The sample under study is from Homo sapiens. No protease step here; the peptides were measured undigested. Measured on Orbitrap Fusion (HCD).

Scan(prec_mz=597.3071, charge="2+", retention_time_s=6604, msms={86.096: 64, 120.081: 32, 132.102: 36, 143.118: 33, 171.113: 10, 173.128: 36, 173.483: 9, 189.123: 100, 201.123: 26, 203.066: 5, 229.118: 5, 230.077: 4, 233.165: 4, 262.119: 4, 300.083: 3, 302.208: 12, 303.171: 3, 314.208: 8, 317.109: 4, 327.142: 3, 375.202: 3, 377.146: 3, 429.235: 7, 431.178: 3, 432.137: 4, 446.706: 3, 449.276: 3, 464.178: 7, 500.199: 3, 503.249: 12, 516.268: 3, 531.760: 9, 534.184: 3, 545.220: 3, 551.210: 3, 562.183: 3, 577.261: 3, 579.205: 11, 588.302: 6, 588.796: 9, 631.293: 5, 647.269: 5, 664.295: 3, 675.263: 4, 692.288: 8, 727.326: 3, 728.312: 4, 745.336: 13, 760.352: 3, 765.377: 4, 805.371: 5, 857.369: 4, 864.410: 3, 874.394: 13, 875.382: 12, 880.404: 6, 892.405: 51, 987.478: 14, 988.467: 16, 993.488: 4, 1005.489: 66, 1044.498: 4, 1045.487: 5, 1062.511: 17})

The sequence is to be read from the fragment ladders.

The 2+ precursor at m/z 597.3071 corresponds to a neutral mass of 1192.600 Da.

The y series goes from the C-terminus, and its starting value is water plus a proton (19.018):
y1 132.102: +113.084 = L/I
y2 189.123: +57.021 = G
y3 302.208: +113.085 = L/I
y4 449.276: +147.068 = F
y ion 765.377: +316.101 = an unassigned stretch
y ion 880.404: +115.027 = D
y ion 993.488: +113.084 = L/I
From the last y ion to the whole peptide (MH+): 200.12 = possibly L/I + S, or T + V

Reading the b ions from the N-terminus, with a proton (1.007) as the start:
b2 201.123: +200.116 = possibly L/I + S, or T + V
b3 314.208: +113.085 = L/I
b4 429.235: +115.027 = D
b5 516.268: +87.033 = S
b6 631.293: +115.025 = D
b7 745.336: +114.043 = N
b8 892.405: +147.069 = F
b9 1005.489: +113.084 = L/I
b10 1062.511: +57.022 = G
Delta mass, final b ion to full peptide (MH+ minus water): 113.09 = L/I

What the steps support is <200.116>LDSDNFLGL; they leave the rest open. Leu and Ile weigh the same, so both are written L.

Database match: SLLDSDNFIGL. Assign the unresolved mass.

The gap of 200.116 is SL, calculated 200.116.
Calculated mass 1192.598 Da; observed 1192.600 Da.

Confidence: 0.99
Peak annotations: 86.096 is imm(L/I), 120.081 is imm(F), 132.102 is y1, 171.113 is y2-H2O, 173.128 is a2, 189.123 is y2, 201.123 is b2, 203.066 is int(DS), 229.118 is int(LD), 230.077 is int(DN), 262.119 is int(NF), 302.208 is y3, 314.208 is b3, 317.109 is int(SDN), 375.202 is int(NFI), 377.146 is int(DNF), 429.235 is b4, 431.178 is int(LDSD), 432.137 is int(DSDN), 449.276 is y4, 464.178 is int(SDNF), 516.268 is b5, 588.302 is prec-H2O^2, 588.796 is prec-NH3^2, 631.293 is b6, 727.326 is b7-H2O, 728.312 is b7-NH3, 745.336 is b7, 765.377 is y7, 864.410 is a8, 874.394 is b8-H2O, 875.382 is b8-NH3, 880.404 is y8, 892.405 is b8, 987.478 is b9-H2O, 988.467 is b9-NH3, 993.488 is y9, 1005.489 is b9, 1044.498 is b10-H2O, 1045.487 is b10-NH3, 1062.511 is b10